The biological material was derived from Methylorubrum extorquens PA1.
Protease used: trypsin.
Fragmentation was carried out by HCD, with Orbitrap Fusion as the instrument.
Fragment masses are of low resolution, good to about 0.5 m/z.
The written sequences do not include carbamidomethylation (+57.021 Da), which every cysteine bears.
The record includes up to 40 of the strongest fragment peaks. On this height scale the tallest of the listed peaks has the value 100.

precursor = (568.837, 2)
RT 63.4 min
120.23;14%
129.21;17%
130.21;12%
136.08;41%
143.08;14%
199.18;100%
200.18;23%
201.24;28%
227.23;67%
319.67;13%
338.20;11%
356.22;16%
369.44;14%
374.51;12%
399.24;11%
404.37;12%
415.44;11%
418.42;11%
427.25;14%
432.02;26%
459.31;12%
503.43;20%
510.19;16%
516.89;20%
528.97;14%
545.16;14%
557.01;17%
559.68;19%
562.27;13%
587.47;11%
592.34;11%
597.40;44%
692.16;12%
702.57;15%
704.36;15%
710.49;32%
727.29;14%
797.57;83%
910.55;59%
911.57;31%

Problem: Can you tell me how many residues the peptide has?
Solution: It has 10 residues.

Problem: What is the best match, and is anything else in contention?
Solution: ILLSLSATYR [0.99]

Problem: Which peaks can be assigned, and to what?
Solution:
y2	338.20
y4	510.19
y5	597.40
y6	710.49
y7	797.57
y8	910.55
b2	227.23
b4	427.25
a2	199.18
y7 2+ or a4	399.24
immonium Y	136.08
y8 iso1	911.57

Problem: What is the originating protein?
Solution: Magnesium transport protein CorA (BK022_09005, A0A1S1P6U6), residues 213 to 222.

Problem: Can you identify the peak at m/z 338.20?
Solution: For m/z 338.20, the assignment is y2: the last 2 residues (YR), charge 1+.

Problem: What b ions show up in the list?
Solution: b2 and b4.

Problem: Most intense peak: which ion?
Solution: For m/z 199.18, the assignment is a2: the first 2 residues (IL), charge 1+, minus CO.